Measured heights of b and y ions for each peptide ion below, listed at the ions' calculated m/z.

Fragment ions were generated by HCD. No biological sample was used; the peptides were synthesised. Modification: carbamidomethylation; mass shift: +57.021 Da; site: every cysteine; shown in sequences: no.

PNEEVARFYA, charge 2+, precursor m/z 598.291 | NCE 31
<peaks>
[212.103,4799] b2
[253.118,900] y2
[341.146,2500] b3
[398.701,1700] b7++
[470.188,1300] b4
[556.288,1400] y4
[627.325,6401] y5
[726.393,4599] y6
[796.395,1000] b7
[855.436,5497] y7
[943.463,1000] b8
[984.479,8900] y8
[1098.521,9999] y9
</peaks>

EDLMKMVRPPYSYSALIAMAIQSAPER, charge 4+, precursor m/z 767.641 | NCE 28
<peaks>
[175.119,1887] y1
[201.111,189] y3++
[245.077,189] b2
[335.174,755] b8+++
[344.175,944] y6++
[358.161,566] b3
[400.717,944] y7++
[401.214,6039] y3
[472.251,4340] y4
[489.201,189] b4
[501.755,377] y9++
[559.283,8490] y5
[617.296,189] b5
[627.979,1132] b16+++
[665.674,1887] b17+++
[687.342,9999] y6
[689.353,4150] b18+++
[724.357,377] b12++
[733.033,566] b19+++
[741.053,189] y20+++
[756.712,1510] b20+++
[794.407,189] b21+++
[800.426,4904] y7
[810.924,189] y15++
[854.440,377] y16++
[866.104,755] b23+++
[871.463,3020] y8
[884.923,3396] b15++
[941.466,9057] b16++
[984.498,566] y18++
[998.008,3774] b17++
[1002.504,1321] y9
[1003.506,1132] b8
[1033.526,7734] b18++
[1073.541,944] y10
[1099.046,1321] b19++
[1100.559,755] b9
[1134.565,2075] b20++
[1191.107,377] b21++
</peaks>

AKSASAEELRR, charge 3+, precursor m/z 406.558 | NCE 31
<peaks>
[175.119,700] y1
[200.139,500] b2
[222.656,300] y3++
[287.171,300] b3
[387.217,200] y6++
[430.733,1600] y7++
[444.304,100] y3
[466.251,1300] y8++
[509.767,9999] y9++
[573.815,400] y10++
</peaks>

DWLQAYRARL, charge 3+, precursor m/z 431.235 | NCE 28
<peaks>
[132.102,600] y1
[302.114,1100] b2
[339.706,100] y5++
[375.224,600] y6++
[439.254,5097] y7++
[495.796,9999] y8++
[588.835,300] y9++
</peaks>

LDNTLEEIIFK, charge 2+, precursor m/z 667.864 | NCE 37
<peaks>
[147.113,4299] y1
[229.118,5400] b2
[294.181,9999] y2
[343.161,1400] b3
[407.265,5497] y3
[444.209,1400] b4
[520.349,2600] y4
[557.293,100] b5
[649.392,2500] y5
[778.435,4299] y6
[815.378,500] b7
[891.519,2600] y7
[928.462,100] b8
[992.566,900] y8
[1106.609,600] y9
[1221.636,600] y10
</peaks>

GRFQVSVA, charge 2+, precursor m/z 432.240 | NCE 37
<peaks>
[189.123,2942] y2
[214.130,1412] b2
[245.132,706] b4++
[338.182,1059] b6++
[361.198,1412] b3
[489.257,9999] b4
[588.325,4587] b5
[675.357,8236] b6
[774.426,823] b7
</peaks>

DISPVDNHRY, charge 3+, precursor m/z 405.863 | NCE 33
<peaks>
[182.081,200] y1
[229.118,1600] b2
[238.124,200] y3++
[295.146,500] y4++
[316.150,200] b3
[338.182,1000] y2
[352.659,700] y5++
[402.193,1600] y6++
[413.203,300] b4
[450.720,6298] y7++
[475.241,1400] y3
[494.236,2500] y8++
[589.284,4399] y4
[704.311,9999] y5
[803.379,6498] y6
[900.432,600] y7
</peaks>

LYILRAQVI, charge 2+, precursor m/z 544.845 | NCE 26
<peaks>
[132.102,900] y1
[231.170,1899] y2
[277.155,4599] b2
[390.239,1000] b3
[406.771,700] y7++
[429.763,800] b7++
[430.266,600] y4
[479.298,500] b8++
[488.303,800] y8++
[586.367,1500] y5
[659.424,600] b5
[699.451,4399] y6
[730.461,300] b6
[812.535,9999] y7
[858.520,3501] b7
[957.588,1200] b8
[975.599,1600] y8
</peaks>

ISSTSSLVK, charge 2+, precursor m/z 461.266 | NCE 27
<peaks>
[147.113,700] y1
[201.123,3401] b2
[246.181,500] y2
[288.155,100] b3
[359.265,200] y3
[446.297,300] y4
[476.235,200] b5
[533.329,1200] y5
[563.267,200] b6
[634.377,1300] y6
[721.409,7797] y7
[808.441,9999] y8
</peaks>

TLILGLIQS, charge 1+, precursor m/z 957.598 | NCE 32
<peaks>
[215.139,4699] b2
[234.108,2300] y2
[328.223,4799] b3
[347.193,600] y3
[441.307,1100] b4
[498.329,9999] b5
[611.413,5600] b6
</peaks>